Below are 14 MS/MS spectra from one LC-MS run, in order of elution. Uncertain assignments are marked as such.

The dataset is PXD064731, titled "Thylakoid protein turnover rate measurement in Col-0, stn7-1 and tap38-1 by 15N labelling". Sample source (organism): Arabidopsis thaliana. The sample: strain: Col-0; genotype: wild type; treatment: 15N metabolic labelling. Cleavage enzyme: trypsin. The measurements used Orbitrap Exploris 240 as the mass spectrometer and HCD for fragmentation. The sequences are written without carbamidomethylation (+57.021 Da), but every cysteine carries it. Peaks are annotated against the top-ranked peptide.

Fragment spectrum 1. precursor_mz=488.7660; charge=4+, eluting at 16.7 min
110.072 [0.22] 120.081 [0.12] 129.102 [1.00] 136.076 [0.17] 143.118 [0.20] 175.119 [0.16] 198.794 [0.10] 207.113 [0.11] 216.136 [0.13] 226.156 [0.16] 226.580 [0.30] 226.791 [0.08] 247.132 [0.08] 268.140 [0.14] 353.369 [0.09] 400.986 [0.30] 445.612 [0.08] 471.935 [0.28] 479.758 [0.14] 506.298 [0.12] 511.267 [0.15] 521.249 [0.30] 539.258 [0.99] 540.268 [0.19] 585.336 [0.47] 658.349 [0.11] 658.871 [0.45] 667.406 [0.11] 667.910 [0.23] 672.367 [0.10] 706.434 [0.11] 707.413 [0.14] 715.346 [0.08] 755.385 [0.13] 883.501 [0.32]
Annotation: [(658.349, "y5"), (883.501, "y7 +PK"), (506.298, "y8++ +K"), (585.336, "y10++ +AS"), (658.871, "y11++ +F"), (471.935, "y12+++ +P"), (268.140, "b2 +(pyro)-QR"), (539.258, "b5 +PSS"), (129.102, "y1-H2O"), (226.156, "y2-H2O"), (521.249, "b5-H2O"), (216.136, "internal SK"), (120.081, "imm(F)")]
Proposed peptide: (pyro)-QRPSSPFASKPKEERPK
Confidence: 90%
Intensity explained: 58% | Bond coverage: 7 of 16 | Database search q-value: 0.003 | Observed mass: 1951.035 Da | Order not fixed by the main ion series: Q1-R2, P3-S5, A8-S9, P11-K12, E13-K17

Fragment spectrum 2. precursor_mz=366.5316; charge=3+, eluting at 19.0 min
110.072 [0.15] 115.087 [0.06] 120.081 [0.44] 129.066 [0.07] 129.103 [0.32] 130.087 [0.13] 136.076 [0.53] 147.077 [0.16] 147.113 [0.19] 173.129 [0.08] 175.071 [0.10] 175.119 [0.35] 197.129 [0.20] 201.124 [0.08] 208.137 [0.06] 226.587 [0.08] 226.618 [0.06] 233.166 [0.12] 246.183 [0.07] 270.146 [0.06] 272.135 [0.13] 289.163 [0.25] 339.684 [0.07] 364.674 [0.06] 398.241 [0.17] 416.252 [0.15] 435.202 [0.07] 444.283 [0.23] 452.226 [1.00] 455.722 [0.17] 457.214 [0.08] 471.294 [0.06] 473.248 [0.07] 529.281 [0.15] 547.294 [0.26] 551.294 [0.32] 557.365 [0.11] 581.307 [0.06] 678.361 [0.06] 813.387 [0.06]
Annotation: [(175.119, "y1 +R"), (289.163, "y2 +N"), (452.226, "y3 +Y"), (226.618, "y3++"), (551.294, "y4 +V"), (416.252, "b4"), (547.294, "b5 +M"), (272.135, "y2-NH3"), (435.202, "y3-NH3"), (398.241, "b4-H2O"), (529.281, "b5-H2O"), (173.129, "internal SL-CO"), (201.124, "internal SL"), (136.076, "imm(Y)")]
Proposed peptide: KSLSMVYNR
Confidence: 99%
Intensity explained: 53% | Bond coverage: 5 of 8 | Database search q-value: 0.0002 | Observed mass: 1096.573 Da | Order not fixed by the main ion series: K1-S4

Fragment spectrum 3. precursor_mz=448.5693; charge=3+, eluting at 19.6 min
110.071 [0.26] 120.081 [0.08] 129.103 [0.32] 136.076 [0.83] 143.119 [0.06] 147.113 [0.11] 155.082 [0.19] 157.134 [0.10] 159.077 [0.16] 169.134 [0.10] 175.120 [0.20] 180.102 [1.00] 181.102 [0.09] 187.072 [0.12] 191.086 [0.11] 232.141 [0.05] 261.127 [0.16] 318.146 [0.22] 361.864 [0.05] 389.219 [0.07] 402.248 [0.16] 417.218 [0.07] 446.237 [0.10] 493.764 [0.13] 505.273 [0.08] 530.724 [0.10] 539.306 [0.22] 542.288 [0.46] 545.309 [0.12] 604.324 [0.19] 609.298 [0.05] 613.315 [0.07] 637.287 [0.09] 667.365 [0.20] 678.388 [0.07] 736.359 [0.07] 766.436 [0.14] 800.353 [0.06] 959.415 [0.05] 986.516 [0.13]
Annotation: [(175.120, "y1 +R"), (402.248, "y4 +GGI"), (539.306, "y5 +H"), (667.365, "y6 +Q"), (766.436, "y7 +V"), (986.516, "y9 +GY"), (493.764, "y9++"), (542.288, "y10++ +P"), (361.864, "y10+++"), (261.127, "b2 +IM(ox)"), (155.082, "internal PG"), (318.146, "internal PGY"), (417.218, "internal PGYV"), (110.071, "imm(H)"), (136.076, "imm(Y)")]
Proposed peptide: IM(ox)PGYVQHGGIR
Confidence: 99%
Intensity explained: 50% | Bond coverage: 7 of 11 | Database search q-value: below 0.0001 | Observed mass: 1342.686 Da | Order not fixed by the main ion series: I1-M2, G4-Y5, G9-I11

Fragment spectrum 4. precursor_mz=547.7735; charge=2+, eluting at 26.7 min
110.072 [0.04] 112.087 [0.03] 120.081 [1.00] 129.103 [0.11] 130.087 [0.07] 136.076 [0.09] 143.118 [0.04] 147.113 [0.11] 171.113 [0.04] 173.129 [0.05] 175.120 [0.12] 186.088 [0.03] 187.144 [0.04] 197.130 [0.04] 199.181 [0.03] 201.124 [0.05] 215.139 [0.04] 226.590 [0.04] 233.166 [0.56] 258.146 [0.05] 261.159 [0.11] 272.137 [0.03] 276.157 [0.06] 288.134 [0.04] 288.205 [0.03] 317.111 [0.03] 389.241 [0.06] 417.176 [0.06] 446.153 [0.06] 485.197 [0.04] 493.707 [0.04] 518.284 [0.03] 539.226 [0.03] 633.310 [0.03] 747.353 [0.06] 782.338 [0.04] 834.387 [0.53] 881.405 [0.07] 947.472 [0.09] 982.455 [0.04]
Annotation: [(147.113, "y1 +K"), (276.157, "y2 +E"), (389.241, "y3 +L"), (518.284, "y4 +E"), (633.310, "y5 +D"), (747.353, "y6 +N"), (834.387, "y7 +S"), (947.472, "y8 +L"), (261.159, "b2 +FL"), (129.103, "y1-H2O"), (130.087, "y1-NH3"), (258.146, "y2-H2O"), (233.166, "a2"), (173.129, "internal LS-CO"), (201.124, "internal LS"), (317.111, "internal SND"), (446.153, "internal SNDE"), (120.081, "imm(F)")]
Proposed peptide: FLSNDELEK
Confidence: 99%
Intensity explained: 75% | Bond coverage: 8 of 8 | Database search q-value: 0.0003 | Observed mass: 1093.532 Da | Order not fixed by the main ion series: none

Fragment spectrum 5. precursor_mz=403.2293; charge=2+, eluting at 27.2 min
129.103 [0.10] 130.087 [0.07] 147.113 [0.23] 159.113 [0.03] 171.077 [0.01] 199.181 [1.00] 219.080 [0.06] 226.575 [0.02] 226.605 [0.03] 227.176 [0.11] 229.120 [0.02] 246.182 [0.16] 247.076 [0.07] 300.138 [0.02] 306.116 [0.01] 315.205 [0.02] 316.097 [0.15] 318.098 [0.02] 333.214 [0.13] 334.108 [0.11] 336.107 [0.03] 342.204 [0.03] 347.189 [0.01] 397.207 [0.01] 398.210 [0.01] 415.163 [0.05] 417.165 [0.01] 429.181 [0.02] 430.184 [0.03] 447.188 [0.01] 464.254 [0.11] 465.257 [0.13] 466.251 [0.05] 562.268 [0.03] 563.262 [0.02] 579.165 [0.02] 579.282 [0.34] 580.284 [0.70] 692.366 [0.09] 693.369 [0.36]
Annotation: [(147.113, "y1 +K"), (246.182, "y2 +V"), (333.214, "y3 +S"), (464.254, "y4 +M"), (579.282, "y5 +D"), (692.366, "y6 +I"), (227.176, "b2 +LI"), (342.204, "b3 +D"), (129.103, "y1-H2O"), (130.087, "y1-NH3"), (315.205, "y3-H2O"), (199.181, "a2"), (219.080, "internal MS"), (229.120, "internal ID"), (247.076, "internal DM"), (316.097, "internal DMS-H2O"), (334.108, "internal DMS"), (447.188, "internal IDMS")]
Proposed peptide: LIDMSVK
Confidence: 99%
Intensity explained: 63% | Bond coverage: 6 of 6 | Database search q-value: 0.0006 | Observed mass: 804.444 Da | Order not fixed by the main ion series: none

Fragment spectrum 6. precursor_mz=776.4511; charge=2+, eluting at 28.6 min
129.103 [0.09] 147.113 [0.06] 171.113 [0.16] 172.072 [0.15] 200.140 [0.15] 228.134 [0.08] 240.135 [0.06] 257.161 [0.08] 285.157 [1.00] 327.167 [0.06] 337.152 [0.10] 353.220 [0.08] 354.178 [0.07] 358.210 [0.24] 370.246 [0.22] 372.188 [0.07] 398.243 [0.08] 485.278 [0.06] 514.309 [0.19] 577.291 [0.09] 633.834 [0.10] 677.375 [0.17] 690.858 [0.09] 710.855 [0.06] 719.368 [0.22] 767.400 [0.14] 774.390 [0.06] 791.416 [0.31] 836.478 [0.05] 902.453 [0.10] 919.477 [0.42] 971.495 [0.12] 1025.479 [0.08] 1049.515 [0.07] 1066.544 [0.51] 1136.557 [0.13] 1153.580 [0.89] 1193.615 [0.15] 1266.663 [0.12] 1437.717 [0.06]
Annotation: [(971.495, "y8"), (171.113, "b2 +LG"), (1066.544, "y9-H2O")]
Proposed peptide: LGAIIIPNKEEAQR
Confidence: 60%
Observed mass: 1550.888 Da

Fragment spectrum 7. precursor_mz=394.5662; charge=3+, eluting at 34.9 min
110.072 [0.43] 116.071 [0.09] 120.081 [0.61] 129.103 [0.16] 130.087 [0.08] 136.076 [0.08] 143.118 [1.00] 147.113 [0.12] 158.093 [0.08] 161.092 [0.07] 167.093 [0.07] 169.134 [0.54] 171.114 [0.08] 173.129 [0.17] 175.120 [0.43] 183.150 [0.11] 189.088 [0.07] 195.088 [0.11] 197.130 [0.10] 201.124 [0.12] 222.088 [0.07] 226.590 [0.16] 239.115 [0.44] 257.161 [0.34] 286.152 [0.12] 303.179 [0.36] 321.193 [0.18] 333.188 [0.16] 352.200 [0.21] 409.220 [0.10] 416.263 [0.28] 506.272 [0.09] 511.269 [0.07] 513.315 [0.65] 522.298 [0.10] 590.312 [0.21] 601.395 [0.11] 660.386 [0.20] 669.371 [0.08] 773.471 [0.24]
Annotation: [(175.120, "y1 +R"), (303.179, "y2 +Q"), (416.263, "y3 +I"), (513.315, "y4 +P"), (257.161, "y4++"), (660.386, "y5 +F"), (773.471, "y6 +L"), (171.114, "b2 +GI"), (409.220, "b4 +TH"), (669.371, "b6 +LF"), (158.093, "y1-NH3"), (286.152, "y2-NH3"), (143.118, "a2"), (239.115, "internal TH"), (352.200, "internal ITH"), (110.072, "imm(H)"), (120.081, "imm(F)")]
Proposed peptide: GITHLFPIQR
Confidence: 99%
Intensity explained: 65% | Bond coverage: 7 of 9 | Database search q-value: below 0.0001 | Observed mass: 1180.677 Da | Order not fixed by the main ion series: G1-I2, T3-H4

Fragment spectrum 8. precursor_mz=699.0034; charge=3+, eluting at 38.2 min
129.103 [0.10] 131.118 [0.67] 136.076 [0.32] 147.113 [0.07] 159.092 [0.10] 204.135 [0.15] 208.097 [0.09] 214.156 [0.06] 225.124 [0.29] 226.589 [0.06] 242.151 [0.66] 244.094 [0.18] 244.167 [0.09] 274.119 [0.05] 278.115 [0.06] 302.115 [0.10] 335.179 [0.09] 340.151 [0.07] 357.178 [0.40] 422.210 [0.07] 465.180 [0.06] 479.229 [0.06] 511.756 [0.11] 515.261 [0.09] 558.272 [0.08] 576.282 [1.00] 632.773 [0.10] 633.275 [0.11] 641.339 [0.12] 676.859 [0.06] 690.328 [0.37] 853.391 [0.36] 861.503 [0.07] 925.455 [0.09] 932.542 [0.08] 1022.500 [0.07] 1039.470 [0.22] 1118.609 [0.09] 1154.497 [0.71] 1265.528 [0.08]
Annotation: [(925.455, "y8"), (1022.500, "y9 +P"), (511.756, "y9++"), (558.272, "b5"), (136.076, "imm(Y)")]
Proposed peptide: YAHVSCLQNPPSGNFFTR
Confidence: 60%
Observed mass: 2093.988 Da
Apparently also in the isolation window: LQDWYNPGSMGK/2 at m/z 698.32, with y1 147.113, y2 204.135, b2 242.151, b3 357.178, y5 479.229, y6 576.282, y7 690.328, y8 853.391, y9 1039.470, y10 1154.497

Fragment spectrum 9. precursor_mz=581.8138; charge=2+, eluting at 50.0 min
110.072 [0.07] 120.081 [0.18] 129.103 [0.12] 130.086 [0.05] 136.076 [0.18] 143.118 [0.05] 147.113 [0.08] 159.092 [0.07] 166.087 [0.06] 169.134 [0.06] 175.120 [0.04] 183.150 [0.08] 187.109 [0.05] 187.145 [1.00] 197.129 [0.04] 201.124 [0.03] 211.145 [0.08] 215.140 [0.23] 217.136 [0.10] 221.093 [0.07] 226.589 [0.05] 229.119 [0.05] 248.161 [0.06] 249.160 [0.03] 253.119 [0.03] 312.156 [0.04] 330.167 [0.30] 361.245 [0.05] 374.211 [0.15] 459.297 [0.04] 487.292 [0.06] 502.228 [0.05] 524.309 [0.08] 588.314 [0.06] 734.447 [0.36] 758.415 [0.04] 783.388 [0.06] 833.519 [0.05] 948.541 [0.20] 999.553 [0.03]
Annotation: [(147.113, "y1 +K"), (758.415, "y6"), (999.553, "y9 +GAL"), (221.093, "b2 +YG"), (129.103, "y1-H2O"), (130.086, "y1-NH3"), (120.081, "imm(F)"), (136.076, "imm(Y)")]
Proposed peptide: YGALYTFSLK
Confidence: 90%
Intensity explained: 17% | Bond coverage: 4 of 9 | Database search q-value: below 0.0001 | Observed mass: 1161.613 Da | Order not fixed by the main ion series: A3-L4, Y5-L9

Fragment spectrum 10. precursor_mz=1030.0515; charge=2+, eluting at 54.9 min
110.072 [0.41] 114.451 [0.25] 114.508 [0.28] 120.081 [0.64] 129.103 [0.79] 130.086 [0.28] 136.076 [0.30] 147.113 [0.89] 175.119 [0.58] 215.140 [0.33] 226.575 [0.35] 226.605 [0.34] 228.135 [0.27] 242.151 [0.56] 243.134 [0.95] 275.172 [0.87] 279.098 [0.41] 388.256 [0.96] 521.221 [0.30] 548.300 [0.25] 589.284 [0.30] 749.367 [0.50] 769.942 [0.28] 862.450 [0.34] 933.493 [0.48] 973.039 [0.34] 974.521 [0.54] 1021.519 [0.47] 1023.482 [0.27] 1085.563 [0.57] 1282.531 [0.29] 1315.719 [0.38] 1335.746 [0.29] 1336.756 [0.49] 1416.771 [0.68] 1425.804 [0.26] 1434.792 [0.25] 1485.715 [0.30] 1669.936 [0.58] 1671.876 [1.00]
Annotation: [(147.113, "y1 +K"), (275.172, "y3 +GA"), (388.256, "y4 +I"), (1085.563, "y12"), (769.942, "y16++"), (279.098, "b2 +DY"), (521.221, "b4 +LE"), (974.521, "b8"), (129.103, "y1-H2O"), (130.086, "y1-NH3"), (242.151, "internal IGA"), (136.076, "imm(Y)")]
Proposed peptide: DYLEIALRPVQGSGGDIGAK
Confidence: 90%
Intensity explained: 36% | Bond coverage: 6 of 19 | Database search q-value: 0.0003 | Observed mass: 2058.088 Da | Order not fixed by the main ion series: D1-Y2, L3-E4, I5-R8, P9-D16, G18-A19

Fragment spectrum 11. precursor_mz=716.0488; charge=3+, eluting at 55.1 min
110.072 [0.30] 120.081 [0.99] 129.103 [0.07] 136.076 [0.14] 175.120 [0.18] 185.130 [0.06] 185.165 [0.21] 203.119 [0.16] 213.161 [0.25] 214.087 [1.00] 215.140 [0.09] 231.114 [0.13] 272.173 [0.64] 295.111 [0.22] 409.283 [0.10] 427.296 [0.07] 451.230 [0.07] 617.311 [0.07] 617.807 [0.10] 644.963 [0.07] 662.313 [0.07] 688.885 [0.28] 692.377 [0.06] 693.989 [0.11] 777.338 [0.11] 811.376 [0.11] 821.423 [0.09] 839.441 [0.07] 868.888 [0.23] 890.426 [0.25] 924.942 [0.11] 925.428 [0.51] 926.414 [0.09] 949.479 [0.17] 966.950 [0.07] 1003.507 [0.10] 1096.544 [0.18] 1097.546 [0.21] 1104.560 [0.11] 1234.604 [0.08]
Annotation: [(175.120, "y1 +R"), (272.173, "y2 +P"), (688.885, "y11++"), (839.441, "y14++ +ADD"), (185.130, "b2 +IA")]
Proposed peptide: IANGLADDPPRPLIMWNPR
Confidence: 90%
Intensity explained: 16% | Bond coverage: 5 of 18 | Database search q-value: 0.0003 | Observed mass: 2145.125 Da | Order not fixed by the main ion series: I1-A2, N3-L5, A6-D8, P9-N17
Apparently also in the isolation window: FM(ox)LDEEEHFQEQLFER/3 at m/z 714.99, with b2 295.111, y3 451.230, y5 692.377, y6 821.423, y7 949.479, y8 1096.544

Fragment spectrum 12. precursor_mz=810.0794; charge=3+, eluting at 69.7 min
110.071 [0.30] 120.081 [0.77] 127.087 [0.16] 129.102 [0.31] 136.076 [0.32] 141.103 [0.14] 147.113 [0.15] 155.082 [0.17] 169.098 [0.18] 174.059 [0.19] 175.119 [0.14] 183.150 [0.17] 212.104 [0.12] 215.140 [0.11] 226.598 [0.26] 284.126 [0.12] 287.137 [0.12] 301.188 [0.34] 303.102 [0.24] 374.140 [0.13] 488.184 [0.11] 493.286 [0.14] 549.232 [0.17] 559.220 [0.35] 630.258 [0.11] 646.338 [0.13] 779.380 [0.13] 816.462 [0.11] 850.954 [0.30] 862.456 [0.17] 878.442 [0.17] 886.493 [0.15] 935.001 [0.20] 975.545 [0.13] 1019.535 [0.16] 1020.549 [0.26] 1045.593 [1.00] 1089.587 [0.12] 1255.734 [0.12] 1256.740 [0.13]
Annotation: [(147.113, "y1 +K"), (1045.593, "y11"), (1255.734, "y13 +PI"), (174.059, "b1 +(ac)-M"), (303.102, "b2 +E"), (374.140, "b3 +A"), (488.184, "b4 +N"), (559.220, "b5 +A"), (630.258, "b6 +A"), (129.102, "y1-H2O"), (1019.535, "y22-NH3++"), (1256.740, "y13 isotope")]
Proposed peptide: (ac)-MEANAAVDGTGNPIPTSAVLTASAK
Confidence: 90%
Intensity explained: 35% | Bond coverage: 9 of 24 | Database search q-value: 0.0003 | Observed mass: 2427.216 Da | Order not fixed by the main ion series: V7-N12, P13-I14, P15-A24

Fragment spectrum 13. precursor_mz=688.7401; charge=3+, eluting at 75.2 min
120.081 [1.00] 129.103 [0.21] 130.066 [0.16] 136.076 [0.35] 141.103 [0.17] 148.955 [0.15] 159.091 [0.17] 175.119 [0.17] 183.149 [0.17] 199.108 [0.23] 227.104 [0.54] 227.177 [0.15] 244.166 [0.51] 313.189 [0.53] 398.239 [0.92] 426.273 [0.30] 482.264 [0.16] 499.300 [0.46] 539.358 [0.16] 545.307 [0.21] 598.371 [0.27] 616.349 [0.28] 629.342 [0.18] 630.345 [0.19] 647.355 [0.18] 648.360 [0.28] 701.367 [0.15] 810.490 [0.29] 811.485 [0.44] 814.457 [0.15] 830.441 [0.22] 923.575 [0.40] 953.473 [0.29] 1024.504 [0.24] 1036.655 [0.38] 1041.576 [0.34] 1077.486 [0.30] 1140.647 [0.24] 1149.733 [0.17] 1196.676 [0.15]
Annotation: [(175.119, "y1 +R"), (499.300, "y5"), (598.371, "y6 +V"), (811.485, "y8 +NV"), (1041.576, "b9"), (1140.647, "b10 +V"), (313.189, "internal NVV"), (426.273, "internal VINV"), (120.081, "imm(F)")]
Proposed peptide: LELRPFGIDVINVVPGGIR
Confidence: 90%
Intensity explained: 32% | Bond coverage: 6 of 18 | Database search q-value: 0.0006 | Observed mass: 2063.198 Da | Order not fixed by the main ion series: L1-D9, N12-V13, P15-I18

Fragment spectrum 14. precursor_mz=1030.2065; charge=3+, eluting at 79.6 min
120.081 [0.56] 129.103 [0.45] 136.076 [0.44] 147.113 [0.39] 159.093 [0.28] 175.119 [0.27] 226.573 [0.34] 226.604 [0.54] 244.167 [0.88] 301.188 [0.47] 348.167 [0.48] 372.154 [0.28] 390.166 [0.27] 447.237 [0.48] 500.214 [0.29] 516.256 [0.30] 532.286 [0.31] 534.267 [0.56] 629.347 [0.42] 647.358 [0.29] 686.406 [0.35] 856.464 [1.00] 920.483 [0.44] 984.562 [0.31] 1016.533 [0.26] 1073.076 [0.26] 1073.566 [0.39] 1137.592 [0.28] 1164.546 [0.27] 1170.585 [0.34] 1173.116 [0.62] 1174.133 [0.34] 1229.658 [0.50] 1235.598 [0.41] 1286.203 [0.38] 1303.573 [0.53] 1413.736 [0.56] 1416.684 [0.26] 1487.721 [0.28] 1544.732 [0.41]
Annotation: [(175.119, "y1 +R"), (532.286, "y5"), (856.464, "y8 +PQV"), (984.562, "y9 +K"), (1016.533, "y18++"), (1073.076, "y19++ +L"), (1137.592, "y20++ +E"), (1173.116, "y21++ +A"), (1229.658, "y22++ +L"), (1286.203, "y23++ +L"), (390.166, "b4"), (629.347, "y11-H2O++"), (372.154, "b4-H2O"), (500.214, "b5-H2O"), (136.076, "imm(Y)")]
Proposed peptide: SSNTQLLAELEALSENLYQKPQVSVGNR
Confidence: 90%
Intensity explained: 36% | Bond coverage: 11 of 27 | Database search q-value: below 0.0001 | Observed mass: 3087.598 Da | Order not fixed by the main ion series: S1-T4, E11-Q19, P21-V23, S24-N27